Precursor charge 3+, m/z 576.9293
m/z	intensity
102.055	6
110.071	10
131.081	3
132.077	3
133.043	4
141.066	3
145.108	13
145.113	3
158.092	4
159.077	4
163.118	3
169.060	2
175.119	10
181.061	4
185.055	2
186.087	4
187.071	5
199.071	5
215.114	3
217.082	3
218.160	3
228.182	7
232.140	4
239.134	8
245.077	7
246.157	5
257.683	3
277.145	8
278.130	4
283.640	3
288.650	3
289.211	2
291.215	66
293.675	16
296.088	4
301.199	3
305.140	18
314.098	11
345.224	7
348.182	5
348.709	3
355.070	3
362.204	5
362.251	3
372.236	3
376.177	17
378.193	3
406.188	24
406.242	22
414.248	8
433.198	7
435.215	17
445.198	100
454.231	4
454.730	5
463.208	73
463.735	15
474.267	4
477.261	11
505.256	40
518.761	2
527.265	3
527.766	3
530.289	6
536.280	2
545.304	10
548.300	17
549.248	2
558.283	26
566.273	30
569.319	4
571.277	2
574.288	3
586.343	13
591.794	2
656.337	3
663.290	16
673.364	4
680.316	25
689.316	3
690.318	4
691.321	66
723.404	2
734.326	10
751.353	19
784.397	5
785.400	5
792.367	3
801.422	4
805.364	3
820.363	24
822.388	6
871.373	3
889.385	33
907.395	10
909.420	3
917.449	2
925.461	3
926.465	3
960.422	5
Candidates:
* (+144.10)-TC(+57.02)VADESAANC(+57.02)DK(+144.10)	0.99
Modifications: an iTRAQ 4-plex tag on the N-terminus, carbamidomethylation on C2, carbamidomethylation on C11 and an iTRAQ 4-plex tag on K13
Formula: C62[13C]6H113N19[15N]2O27S2
Theoretical neutral mass: 1727.7698 Da
Bonds covered: 11 of 12
Source protein: Albumin (Alb, P07724)
Location: 76-88
Taxon: Mus musculus
Measured neutral mass: 1727.766 Da
Assigned peaks:
Imm-E	102.055
int SA-CO	131.081
Imm-C(cam)	133.043
int SA-H2O	141.066
cleaved tag	145.108
int AN-CO	158.092
int SA	159.077
int AN	186.087
int AD	187.071
int ES-H2O	199.071
int ES	217.082
a1	218.160
int DE	245.077
b1	246.157
y3 2+	283.640
y1	291.215
y5 2+	376.177
a2	378.193
b2	406.188
y2	406.242
a3	477.261
b3	505.256
y3-NH3	549.248
b4-H2O	558.283
y3	566.273
y4-NH3	663.290
y4	680.316
b5	691.321
y5-NH3	734.326
y5	751.353
a6	792.367
y6-NH3	805.364
b6	820.363
y6	822.388
b7-H2O	889.385
b7	907.395
y7	909.420
b8-H2O	960.422

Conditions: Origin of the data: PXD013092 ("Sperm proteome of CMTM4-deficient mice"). The sample was prepared from Mus musculus. The digesting enzyme was trypsin. Measurements were performed with Q Exactive as the instrument.